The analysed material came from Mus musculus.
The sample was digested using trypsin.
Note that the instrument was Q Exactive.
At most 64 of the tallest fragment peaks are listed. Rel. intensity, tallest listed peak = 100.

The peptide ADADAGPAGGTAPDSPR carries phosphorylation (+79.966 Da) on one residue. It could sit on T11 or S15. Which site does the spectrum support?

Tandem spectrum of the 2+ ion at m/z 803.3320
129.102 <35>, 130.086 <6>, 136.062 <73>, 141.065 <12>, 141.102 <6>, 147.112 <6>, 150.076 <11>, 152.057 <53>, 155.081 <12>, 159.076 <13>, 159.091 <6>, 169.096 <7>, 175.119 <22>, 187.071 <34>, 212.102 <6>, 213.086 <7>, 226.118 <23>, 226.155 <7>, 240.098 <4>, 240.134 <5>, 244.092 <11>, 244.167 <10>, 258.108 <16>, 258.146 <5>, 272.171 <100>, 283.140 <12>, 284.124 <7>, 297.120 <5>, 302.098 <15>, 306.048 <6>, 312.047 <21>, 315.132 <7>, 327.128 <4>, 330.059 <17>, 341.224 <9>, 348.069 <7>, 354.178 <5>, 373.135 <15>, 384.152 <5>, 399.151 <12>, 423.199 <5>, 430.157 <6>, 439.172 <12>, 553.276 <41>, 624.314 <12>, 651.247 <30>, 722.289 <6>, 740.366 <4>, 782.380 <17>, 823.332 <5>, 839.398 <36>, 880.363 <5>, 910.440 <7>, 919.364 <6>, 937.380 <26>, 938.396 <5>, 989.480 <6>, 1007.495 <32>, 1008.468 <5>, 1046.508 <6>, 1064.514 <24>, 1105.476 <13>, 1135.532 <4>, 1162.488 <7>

With the modification on S15 there is a fit to y3 at 439.172, y5 at 651.247 and y6 at 722.289; with it on T11 there is not. Site assignment: S15 (ADADAGPAGGTAPDS(ph)PR).

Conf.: 99%
Peak annotations: y1 175.119, y2 272.171, y3 439.172, y5 651.247, y6 722.289, y7 823.332, y8 880.363, y9 937.380, y11 1105.476, y12 1162.488, b2 187.071, b3 258.108, b4 373.135, y5-H3PO4 553.276, y6-H3PO4 624.314, y8-H3PO4 782.380, y9-H3PO4 839.398, y9-H2O 919.364, y10-H3PO4 910.440, y11-H3PO4 1007.495, y12-H3PO4 1064.514, y13-H3PO4 1135.532, b3-H2O 240.098, a2 159.076, int PA-CO 141.102, int GP 155.081, int PA 169.096, int PD 213.086, int AGP 226.118, int DAG 244.092, int GPAG 283.140, int APD 284.124, int DAD 302.098, int ADAG 315.132